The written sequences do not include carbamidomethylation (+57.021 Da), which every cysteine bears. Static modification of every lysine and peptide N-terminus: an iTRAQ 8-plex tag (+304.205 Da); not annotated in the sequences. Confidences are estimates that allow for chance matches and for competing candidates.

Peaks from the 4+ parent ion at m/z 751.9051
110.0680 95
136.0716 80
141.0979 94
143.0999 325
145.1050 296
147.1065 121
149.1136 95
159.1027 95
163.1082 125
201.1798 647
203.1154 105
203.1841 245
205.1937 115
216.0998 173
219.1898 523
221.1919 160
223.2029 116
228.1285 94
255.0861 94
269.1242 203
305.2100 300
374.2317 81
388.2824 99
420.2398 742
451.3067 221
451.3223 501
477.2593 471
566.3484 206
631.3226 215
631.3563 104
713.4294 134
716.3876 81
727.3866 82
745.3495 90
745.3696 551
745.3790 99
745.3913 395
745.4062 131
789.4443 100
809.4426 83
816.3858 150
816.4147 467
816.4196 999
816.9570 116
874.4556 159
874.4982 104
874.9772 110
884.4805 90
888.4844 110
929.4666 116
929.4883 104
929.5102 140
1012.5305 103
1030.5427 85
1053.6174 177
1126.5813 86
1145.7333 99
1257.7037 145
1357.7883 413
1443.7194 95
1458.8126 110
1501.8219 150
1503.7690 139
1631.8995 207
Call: N(deam)GPGNALTNLDSSTPDKFDK
Match probability: 99%
Other contenders: none found
Calculated monoisotopic mass: 3003.5917 Da
Mass error: -0.1 ppm
Intensity explained: 33%
Cleavages seen: 13 of 19
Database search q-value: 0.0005
Source protein: Peroxidase (Ahy_B04g069825, A0A444ZDN9)
Protein's organism: Arachis hypogaea
Measured neutral mass: 3003.591 Da
Identified fragments: 269.1242 -> int(PGN), 305.2100 -> cleaved tag, 420.2398 -> b1, 451.3223 -> y1, 477.2593 -> b2, 566.3484 -> y2, 745.3790 -> b5, 816.4147 -> b6, 816.9570 -> y9 2+, 874.4556 -> y10 2+, 929.5102 -> b7, 1012.5305 -> b8-H2O, 1030.5427 -> b8, 1126.5813 -> b9-H2O, 1145.7333 -> y4, 1357.7883 -> y6, 1458.8126 -> y7

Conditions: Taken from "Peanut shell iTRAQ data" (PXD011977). Sample: Arachis hypogaea. Recorded for this sample: run type: fraction series; material: shell; extract: high-pH reversed-phase peptide fraction; itraq channels: mixed treatment conditions. The digesting enzyme was trypsin. Acquisition was done on TripleTOF 5600.